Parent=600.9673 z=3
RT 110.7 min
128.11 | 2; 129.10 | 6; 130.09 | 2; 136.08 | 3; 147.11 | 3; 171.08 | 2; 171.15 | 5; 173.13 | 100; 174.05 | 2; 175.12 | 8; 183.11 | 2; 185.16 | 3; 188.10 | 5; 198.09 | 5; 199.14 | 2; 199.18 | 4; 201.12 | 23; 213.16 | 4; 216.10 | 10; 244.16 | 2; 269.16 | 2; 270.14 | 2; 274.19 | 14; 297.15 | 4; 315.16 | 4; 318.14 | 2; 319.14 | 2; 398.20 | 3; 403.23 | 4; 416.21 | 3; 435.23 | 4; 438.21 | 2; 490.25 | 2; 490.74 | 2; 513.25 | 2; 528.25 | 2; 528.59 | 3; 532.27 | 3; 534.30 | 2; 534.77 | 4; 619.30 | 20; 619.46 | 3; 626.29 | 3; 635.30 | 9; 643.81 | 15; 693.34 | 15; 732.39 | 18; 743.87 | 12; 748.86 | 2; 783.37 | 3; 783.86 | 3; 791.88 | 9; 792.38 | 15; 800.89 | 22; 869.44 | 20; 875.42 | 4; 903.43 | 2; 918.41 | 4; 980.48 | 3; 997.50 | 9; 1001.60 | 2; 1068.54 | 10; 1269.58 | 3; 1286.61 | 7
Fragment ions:
175.12: y1 +R
274.19: y2 +V
403.23: y3 +E
532.27: y4 +E
619.30: y5 +S
732.39: y6 +L
869.44: y7 +H
435.23: y7(2+)
997.50: y8 +Q
1068.54: y9 +A
534.77: y9(2+)
1286.61: y10 +W(diox)
643.81: y10(2+)
693.34: y11(2+) +V
743.87: y12(2+) +T
800.89: y13(2+) +N
201.12: b2 +SL
315.16: b3 +N
416.21: b4 +T
980.48: y8-NH3
490.25: y8-H2O(2+)
490.74: y8-NH3(2+)
1269.58: y10-NH3
635.30: y10-NH3(2+)
791.88: y13-H2O(2+)
792.38: y13-NH3(2+)
183.11: b2-H2O
297.15: b3-H2O
398.20: b4-H2O
173.13: a2
188.10: internal-NT-CO
198.09: internal-NT-H2O
216.10: internal-NT
318.14: internal-VW(diox)
Match: SLNTVW(diox)AQHLSEEVR [very likely, 90%]
Molecular formula: C77H121N23O27
Error: -0.1 ppm
Bonds covered: 13 of 14

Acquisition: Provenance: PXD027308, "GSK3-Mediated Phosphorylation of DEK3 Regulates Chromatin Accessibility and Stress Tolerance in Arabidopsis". Source organism: Arabidopsis thaliana. Conditions of this sample: material: seedling nuclei; time: 10 days old; genotype: DEK3 T313A-GFP (phospho-null); treatment: GFP immunoprecipitation; extract: anti-GFP pull-down of cross-linked nuclear extract. The proteins had been digested by trypsin. Instrument: Q Exactive, HCD.